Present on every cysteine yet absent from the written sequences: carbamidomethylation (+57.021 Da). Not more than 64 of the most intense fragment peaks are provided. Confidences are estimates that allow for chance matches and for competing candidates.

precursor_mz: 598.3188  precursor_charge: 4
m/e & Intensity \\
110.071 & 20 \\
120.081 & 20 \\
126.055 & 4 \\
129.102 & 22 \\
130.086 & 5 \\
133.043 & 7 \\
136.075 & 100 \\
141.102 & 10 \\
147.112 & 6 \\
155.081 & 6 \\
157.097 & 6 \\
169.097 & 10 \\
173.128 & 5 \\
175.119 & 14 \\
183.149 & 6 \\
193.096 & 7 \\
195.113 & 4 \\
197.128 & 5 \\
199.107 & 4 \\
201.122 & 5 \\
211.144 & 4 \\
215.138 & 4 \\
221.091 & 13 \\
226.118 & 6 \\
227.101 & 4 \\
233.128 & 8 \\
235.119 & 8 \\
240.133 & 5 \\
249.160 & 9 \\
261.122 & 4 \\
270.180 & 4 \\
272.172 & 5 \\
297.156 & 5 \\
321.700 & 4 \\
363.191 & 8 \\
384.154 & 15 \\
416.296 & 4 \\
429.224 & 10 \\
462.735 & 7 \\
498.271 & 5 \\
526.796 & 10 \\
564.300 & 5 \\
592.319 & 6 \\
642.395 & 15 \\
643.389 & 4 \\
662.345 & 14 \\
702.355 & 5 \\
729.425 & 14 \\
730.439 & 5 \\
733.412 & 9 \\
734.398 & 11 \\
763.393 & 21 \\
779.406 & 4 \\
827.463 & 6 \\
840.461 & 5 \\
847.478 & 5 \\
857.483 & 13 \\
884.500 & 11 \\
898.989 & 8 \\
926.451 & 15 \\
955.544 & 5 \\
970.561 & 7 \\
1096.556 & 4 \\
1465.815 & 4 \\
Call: YGYLPPPHPAQAQLQSPEKLR
Estimated probability: 99%
PTMs: none
Theoretical neutral mass: 2389.2543 Da
Precursor mass error: -3.4 ppm
Intensity explained: 52%
Neutral mass: 2389.246 Da
Order taken from the database: Y1-G2, L4-P5, P6-H8, P9-Q13, P17-E18, K19-L20
Peak labels:
mz,ion
136.08,immonium Y
110.07,immonium H
642.40,y5
384.15,b3
175.12,y1
729.43,y6
221.09,b2
857.48,y7
169.10,int PA
429.22,int PPPH
141.10,int PA-CO
733.41,y13++
235.12,int PH
898.99,y16++
970.56,y8
193.10,a2
183.15,int LP-CO
297.16,int PAQ
840.46,y7-NH3
227.10,int PE
416.30,y3
1465.82,y13
195.11,int PP
211.14,int LP
321.70,y5++
199.11,int PE-CO

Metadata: The sample: run type: standard. The method of fragmentation was HCD. Source: synthetic peptides.